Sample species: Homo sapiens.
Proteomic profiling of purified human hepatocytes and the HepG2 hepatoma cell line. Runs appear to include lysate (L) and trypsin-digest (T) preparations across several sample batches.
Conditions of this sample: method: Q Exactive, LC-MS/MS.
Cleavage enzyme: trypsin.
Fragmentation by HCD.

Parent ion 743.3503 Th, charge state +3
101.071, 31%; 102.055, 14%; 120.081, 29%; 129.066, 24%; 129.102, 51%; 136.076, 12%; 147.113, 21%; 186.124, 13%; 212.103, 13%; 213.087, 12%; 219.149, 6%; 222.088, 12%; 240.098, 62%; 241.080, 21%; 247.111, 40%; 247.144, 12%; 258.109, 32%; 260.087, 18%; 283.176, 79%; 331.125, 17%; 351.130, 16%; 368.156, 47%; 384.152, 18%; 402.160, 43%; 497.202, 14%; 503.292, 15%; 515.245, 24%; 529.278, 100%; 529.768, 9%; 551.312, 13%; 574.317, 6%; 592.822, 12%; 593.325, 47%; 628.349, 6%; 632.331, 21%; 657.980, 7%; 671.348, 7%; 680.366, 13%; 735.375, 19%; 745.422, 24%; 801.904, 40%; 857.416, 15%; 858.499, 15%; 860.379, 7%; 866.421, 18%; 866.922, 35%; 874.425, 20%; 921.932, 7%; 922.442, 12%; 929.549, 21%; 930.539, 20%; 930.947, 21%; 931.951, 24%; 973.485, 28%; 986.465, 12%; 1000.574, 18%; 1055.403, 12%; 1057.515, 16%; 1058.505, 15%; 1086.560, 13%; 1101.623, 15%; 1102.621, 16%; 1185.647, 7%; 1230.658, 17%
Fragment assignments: 147.113 (y1 +K), 503.292 (y4 +EAR), 632.331 (y5 +E), 745.422 (y6 +L), 858.499 (y7 +L), 929.549 (y8 +A), 1000.574 (y9 +A), 1101.623 (y10 +T), 551.312 (y10++), 1230.658 (y11 +E), 801.904 (y14++ +DEQ), 866.421 (y15++ +E), 930.947 (y16++ +E), 240.098 (b2 +[-17.0265]-QQ), 368.156 (b3 +Q), 497.202 (b4 +E), 129.102 (y1-H2O), 671.348 (y12-NH3++), 735.375 (y13-H2O++), 857.416 (y15-H2O++), 921.932 (y16-H2O++), 922.442 (y16-NH3++), 986.465 (y17-NH3++), 222.088 (b2-H2O), 351.130 (b3-NH3), 212.103 (a2), 101.071 (Imm-Q), 102.055 (Imm-E), 866.922 (y15++ isotope), 1102.621 (y10 isotope)
ID: [-17.0265]-QQQEEDEQETAALLEEARK (confidence 0.99)
PTMs: cyclisation to pyroglutamate on the N-terminus
Formula: C91H146N26O39
Calculated monoisotopic mass: 2227.0240 Da
Mass error: +2.3 ppm
Bond coverage: 13 of 18
Residues the ladder does not order: Q1-Q2, D6-Q8, E16-R18